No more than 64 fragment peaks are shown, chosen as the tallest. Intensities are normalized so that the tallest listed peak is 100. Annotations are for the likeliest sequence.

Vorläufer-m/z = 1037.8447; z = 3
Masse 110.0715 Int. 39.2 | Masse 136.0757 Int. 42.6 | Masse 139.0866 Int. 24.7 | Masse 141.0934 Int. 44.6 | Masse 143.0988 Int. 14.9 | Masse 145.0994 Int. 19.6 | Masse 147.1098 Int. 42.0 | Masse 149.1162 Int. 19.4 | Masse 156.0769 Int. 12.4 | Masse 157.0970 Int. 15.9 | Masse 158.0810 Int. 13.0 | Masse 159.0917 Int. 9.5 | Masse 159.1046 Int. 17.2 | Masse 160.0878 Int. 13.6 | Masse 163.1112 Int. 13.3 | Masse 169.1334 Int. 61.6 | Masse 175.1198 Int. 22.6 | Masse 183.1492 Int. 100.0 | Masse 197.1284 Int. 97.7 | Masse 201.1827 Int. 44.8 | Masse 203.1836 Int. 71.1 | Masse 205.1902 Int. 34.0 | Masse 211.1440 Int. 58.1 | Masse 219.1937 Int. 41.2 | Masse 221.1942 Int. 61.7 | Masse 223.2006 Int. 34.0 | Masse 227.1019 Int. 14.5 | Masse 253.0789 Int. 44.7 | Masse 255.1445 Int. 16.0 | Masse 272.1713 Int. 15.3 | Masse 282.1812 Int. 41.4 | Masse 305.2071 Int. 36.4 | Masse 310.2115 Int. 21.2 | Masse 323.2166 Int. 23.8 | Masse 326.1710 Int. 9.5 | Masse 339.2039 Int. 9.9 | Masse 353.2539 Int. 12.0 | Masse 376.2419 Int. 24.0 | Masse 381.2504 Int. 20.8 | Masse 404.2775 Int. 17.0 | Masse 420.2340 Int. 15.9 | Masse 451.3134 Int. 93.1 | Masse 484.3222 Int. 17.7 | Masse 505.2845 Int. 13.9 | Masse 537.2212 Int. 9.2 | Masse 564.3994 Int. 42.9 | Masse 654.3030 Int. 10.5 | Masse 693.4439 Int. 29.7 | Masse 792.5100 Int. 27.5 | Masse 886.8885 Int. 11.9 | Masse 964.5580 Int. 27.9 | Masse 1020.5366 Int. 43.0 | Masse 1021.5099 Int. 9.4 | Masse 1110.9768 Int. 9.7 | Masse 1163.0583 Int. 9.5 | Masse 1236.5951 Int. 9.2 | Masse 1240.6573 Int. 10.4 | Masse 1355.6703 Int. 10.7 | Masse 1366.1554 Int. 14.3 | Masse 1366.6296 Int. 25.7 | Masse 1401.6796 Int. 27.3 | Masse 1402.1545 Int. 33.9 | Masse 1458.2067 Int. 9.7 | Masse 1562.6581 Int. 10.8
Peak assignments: 136.08 = Imm-Y, 169.13 = a2, 197.13 = b2, 282.18 = internal-PIA, 310.21 = b3, 339.20 = internal-PIAG, 353.25 = a4, 381.25 = b4, 451.31 = y1, 564.40 = y2, 693.44 = y3, 792.51 = y4, 964.56 = y6, 1163.06 = y17^2, 1236.60 = y18^2, 1240.66 = y8, 1366.16 = y21^2, 1458.21 = y23^2
Proposed peptide: VPIAGSDFSTRPYSYDDFEGDVELK[iTRAQ8plex]
Confidence in the match: good
Other possibilities: none in contention
PTMs: an iTRAQ 8-plex tag on K25; Monoisotopic mass: 3110.5027 Da; Intensity explained: 32%; Backbone bonds with an ion: 11 of 24; Observed mass: 3110.512 Da; Stretches of unproven order: V1-P2, G5-D7, S9-D17, F18-E19, G20-D21

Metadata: The sample comes from Penaeus vannamei. The sample: material: hepatopancreas; treatment: white spot syndrome virus infection; time: 12 h post infection. Digestion enzyme: trypsin. The instrument was Q Exactive HF.